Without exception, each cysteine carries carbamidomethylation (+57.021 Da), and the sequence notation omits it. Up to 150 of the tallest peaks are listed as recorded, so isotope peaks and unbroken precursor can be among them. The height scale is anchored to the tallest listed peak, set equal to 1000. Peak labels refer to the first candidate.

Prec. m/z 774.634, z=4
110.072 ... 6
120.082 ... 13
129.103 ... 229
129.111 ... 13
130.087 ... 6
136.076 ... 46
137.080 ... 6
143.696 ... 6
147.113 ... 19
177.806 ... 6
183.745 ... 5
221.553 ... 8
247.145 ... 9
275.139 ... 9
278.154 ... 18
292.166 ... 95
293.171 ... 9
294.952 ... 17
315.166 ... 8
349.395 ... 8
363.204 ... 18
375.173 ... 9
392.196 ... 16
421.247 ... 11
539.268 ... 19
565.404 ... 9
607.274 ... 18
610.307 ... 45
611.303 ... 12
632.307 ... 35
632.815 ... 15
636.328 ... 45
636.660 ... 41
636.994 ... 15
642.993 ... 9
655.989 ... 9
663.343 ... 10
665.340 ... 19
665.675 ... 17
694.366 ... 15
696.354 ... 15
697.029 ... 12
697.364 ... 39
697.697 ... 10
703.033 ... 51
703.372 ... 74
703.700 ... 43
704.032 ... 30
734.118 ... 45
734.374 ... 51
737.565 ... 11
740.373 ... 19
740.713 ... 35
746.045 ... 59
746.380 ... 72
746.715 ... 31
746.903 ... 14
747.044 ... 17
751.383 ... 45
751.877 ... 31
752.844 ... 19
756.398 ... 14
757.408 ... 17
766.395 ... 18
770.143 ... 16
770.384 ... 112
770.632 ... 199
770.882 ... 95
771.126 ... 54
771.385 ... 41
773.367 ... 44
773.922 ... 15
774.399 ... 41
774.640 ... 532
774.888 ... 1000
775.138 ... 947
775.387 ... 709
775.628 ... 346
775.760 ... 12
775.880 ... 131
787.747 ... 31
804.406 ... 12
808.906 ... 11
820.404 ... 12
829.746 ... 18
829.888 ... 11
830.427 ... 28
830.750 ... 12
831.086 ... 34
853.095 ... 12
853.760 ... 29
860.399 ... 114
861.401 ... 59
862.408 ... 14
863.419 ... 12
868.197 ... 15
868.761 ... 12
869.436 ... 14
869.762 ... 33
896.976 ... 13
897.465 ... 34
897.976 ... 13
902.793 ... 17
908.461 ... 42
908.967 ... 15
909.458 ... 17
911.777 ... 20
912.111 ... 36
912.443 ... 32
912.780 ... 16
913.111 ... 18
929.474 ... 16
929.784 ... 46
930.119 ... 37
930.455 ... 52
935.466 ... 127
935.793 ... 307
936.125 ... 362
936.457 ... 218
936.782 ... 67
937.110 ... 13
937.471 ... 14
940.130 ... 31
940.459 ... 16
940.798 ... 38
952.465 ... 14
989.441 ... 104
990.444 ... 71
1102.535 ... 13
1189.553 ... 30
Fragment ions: p++++ M+1 at 774.888; p++++ M+2 at 775.138; p++++ M+3 at 775.387; p++++ at 774.640; y24+++ M+2 at 936.125; y24+++ M+1 at 935.793; y1-H2O at 129.103; y24+++ M+3 at 936.457; p-NH3++++ M+1 at 770.632; y24+++ at 935.466; y7 at 860.399; p-NH3++++ at 770.384; y8 at 989.441; b2 at 292.166; p-NH3++++ M+2 at 770.882; b18+++ M+1 at 703.372; b19+++ M+1 at 746.380; y8 M+1 at 990.444; b19+++ at 746.045; y7 M+1 at 861.401; b18+++ at 703.033; immonium Y at 136.076; y5 at 610.307; b16+++ at 636.328; b18+++ M+2 at 703.700; y16-NH3++ at 908.461; b16+++ M+1 at 636.660; b24+++ M+2 at 940.798; y23+++ M+1 at 912.111; b10++ at 632.307; y23+++ M+2 at 912.443; b19+++ M+2 at 746.715; b24+++ at 940.130; y10 at 1189.553; b18+++ M+3 at 704.032; y21+++ at 830.427; y23+++ at 911.777; y1 at 147.113; b17+++ at 665.340; y4 at 539.268; y2 at 278.154; b3 at 363.204; b5 at 607.274; b19+++ M+3 at 747.044; b17+++ M+1 at 665.675; y3 at 392.196; b24+++ M+1 at 940.459; y23+++ M+3 at 912.780; p-H2O++++ at 770.143; b11++ at 696.354; b16+++ M+2 at 636.994; b10++ M+1 at 632.815; y16-NH3++ M+1 at 908.967; y7 M+2 at 862.408; y9 at 1102.535; immonium F at 120.082; b15++ at 896.976; b22+++ at 853.095; y7 M+3 at 863.419; y22+++ at 868.761; b2 M+1 at 293.171; y3-NH3 at 375.173; b2-NH3 at 275.139; internal NSL at 315.166; y1-NH3 at 130.087; immonium Y M+1 at 137.080
Peptide call: YKAEDEKQRDKVSSKNSLESYAFNMK 0.99
Modifications: none | Elemental formula: C133H211N37O46S | Calculated monoisotopic mass: 3094.5030 Da | Protein: Heat shock cognate 71 kDa protein (HSPA8, P11142) | Protein positions: 525-550

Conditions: The origin of the sample is Homo sapiens. Digested with trypsin. Dissociation method: HCD.